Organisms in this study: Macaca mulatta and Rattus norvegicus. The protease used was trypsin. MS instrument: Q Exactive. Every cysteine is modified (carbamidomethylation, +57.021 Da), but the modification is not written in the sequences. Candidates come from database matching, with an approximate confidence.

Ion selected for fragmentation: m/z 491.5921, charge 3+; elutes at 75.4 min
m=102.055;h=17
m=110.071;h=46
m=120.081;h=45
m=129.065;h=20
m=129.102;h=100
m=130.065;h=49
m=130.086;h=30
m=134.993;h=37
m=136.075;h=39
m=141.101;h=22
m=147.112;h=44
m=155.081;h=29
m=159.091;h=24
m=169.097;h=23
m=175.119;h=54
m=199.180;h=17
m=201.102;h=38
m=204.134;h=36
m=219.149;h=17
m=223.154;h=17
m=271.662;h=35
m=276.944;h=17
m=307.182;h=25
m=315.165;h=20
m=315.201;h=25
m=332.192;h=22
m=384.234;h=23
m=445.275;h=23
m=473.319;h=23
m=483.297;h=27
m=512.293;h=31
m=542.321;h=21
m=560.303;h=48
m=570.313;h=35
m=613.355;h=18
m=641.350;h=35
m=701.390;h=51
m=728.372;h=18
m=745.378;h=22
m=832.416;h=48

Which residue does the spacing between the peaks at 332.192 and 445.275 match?
Gap: 113.083 | Match: leucine or isoleucine (L/I) | Residue mass: 113.084

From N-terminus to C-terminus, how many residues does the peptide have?
Number of residues: 13.

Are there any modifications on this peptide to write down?
None.

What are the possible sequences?
LRNWASGQDLQGK, 0.99

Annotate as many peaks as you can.
y1 147.11
y2 204.13
y3 332.19
y4 445.28
y5 560.30
y7 745.38
y8 832.42
b3 384.23
b4 570.31
b5 641.35
y1-H2O 129.10
y1-NH3 130.09
y3-NH3 315.17
a4 542.32
a5 613.36
imm(W) 159.09

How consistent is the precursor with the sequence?
We calculate m/z 491.5917, so the error is +0.9 ppm.